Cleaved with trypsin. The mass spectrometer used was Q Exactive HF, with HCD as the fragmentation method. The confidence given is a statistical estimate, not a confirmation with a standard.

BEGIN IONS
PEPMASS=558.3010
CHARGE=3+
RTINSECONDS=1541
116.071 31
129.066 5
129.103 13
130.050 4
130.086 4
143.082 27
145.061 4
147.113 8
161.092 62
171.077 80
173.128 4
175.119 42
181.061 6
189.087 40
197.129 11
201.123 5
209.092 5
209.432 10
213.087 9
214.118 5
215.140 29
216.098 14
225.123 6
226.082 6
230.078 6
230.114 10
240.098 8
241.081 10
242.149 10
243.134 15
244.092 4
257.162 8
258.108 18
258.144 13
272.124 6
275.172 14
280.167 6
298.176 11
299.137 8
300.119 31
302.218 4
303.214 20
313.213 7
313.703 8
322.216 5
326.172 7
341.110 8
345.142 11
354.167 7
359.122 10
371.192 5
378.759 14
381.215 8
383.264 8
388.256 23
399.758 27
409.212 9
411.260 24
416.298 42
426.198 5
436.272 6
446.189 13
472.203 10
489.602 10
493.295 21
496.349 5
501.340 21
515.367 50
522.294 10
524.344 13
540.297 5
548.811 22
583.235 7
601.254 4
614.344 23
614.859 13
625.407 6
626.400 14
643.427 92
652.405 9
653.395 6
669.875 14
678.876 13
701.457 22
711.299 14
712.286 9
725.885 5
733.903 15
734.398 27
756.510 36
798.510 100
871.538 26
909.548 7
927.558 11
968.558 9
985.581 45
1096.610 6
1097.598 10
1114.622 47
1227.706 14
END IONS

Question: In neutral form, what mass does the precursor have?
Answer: By the relation M = (m/z − 1.00728) × 3, M is 1671.881 Da.

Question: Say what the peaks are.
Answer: a2+ (161.092) | b2-H2O+ (171.077) | y1+ (175.119) | b2+ (189.087) | EI-CO internal (215.140) | SQ internal (216.098) | EI-H2O internal (225.123) | EN-H2O internal (226.082) | ND internal (230.078) | QE-CO internal (230.114) | QE-H2O internal (240.098) | IQ internal (242.149) | EI internal (243.134) | EN internal (244.092) | QE internal (258.108) | b3-H2O+ (299.137) | b3-NH3+ (300.119) | y2+ (303.214) | y5-NH3++ (313.703) | y5++ (322.216) | END-H2O internal (341.110) | SQE internal (345.142) | END internal (359.122) | QEI internal (371.192) | y6++ (378.759) | y3+ (416.298) | y7++ (436.272) | b4+ (446.189) | IEND internal (472.203) | y8++ (493.295) | y4+ (515.367) | y9-H2O++ (548.811) | y5-NH3+ (626.400) | y5+ (643.427) | y11-H2O++ (669.875) | y11++ (678.876) | y12-H2O++ (733.903) | y12-NH3++ (734.398) | y6+ (756.510) | y7+ (871.538) | y8-NH3+ (968.558) | y8+ (985.581) | y9-H2O+ (1096.610) | y9-NH3+ (1097.598) | y9+ (1114.622) | y10+ (1227.706)

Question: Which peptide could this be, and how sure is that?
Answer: TSQEIENDIQVLKR - confident, 99%
Probable second peptide in the scan: STEPSLLIQK (2+), giving y1+ (147.113) | y2+ (275.172) | y3+ (388.256) | y4+ (501.340) | y6+ (701.457) | y7+ (798.510) | y8+ (927.558)